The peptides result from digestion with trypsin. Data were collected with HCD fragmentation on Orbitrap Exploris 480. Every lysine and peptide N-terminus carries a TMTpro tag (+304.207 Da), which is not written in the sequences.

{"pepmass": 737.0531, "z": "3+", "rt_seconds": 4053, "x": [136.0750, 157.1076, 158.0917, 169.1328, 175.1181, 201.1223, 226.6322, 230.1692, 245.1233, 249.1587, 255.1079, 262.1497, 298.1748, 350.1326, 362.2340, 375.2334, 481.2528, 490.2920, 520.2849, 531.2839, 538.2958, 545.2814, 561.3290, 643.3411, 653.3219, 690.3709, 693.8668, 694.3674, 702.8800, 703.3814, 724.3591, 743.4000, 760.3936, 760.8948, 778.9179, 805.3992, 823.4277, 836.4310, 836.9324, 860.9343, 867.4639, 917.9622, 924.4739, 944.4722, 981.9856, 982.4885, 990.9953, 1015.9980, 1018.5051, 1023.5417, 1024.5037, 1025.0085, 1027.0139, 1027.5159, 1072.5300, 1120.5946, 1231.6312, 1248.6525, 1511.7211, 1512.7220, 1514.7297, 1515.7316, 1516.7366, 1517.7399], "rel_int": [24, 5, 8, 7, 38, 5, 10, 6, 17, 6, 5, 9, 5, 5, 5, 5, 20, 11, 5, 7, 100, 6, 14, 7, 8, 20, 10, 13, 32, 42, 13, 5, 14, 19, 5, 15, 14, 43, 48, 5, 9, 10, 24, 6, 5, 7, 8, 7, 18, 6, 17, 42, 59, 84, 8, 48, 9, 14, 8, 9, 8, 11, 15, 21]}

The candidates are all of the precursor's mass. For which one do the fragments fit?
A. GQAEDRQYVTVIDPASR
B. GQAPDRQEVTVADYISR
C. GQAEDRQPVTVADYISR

Option C.

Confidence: firm, 99%
Ion assignments:
ion	m/z
y1 +R	175.1181
y2 +S	262.1497
y3 +I	375.2334
y4 +Y	538.2958
y5 +D	653.3219
y6 +A	724.3591
y7 +V	823.4277
y8 +T	924.4739
y9 +V	1023.5417
y10 +P	1120.5946
y11 +Q	1248.6525
y12 2+ +R	702.8800
y13 2+ +D	760.3936
b1 +G	362.2340
b2 +Q	490.2920
b3 +A	561.3290
b4 +E	690.3709
b5 +D	805.3992
b6 2+ +R	481.2528
b7 2+ +Q	545.2814
b9 2+ +PV	643.3411
b10 2+ +T	693.8668
b11 2+ +V	743.4000
b12 2+ +A	778.9179
b13 2+ +D	836.4310
b14 2+ +Y	917.9622
y1-H2O	157.1076
y1-NH3	158.0917
y2-NH3	245.1233
y4-H2O	520.2849
y11-NH3	1231.6312
y12-NH3 2+	694.3674
b6-NH3	944.4722
b7-NH3	1072.5300
int. VT	201.1223
int. PVT	298.1748
int. ADY	350.1326
Imm-Y	136.0750
y12 2+ 13C	703.3814
y13 2+ 13C	760.8948
b13 2+ 13C	836.9324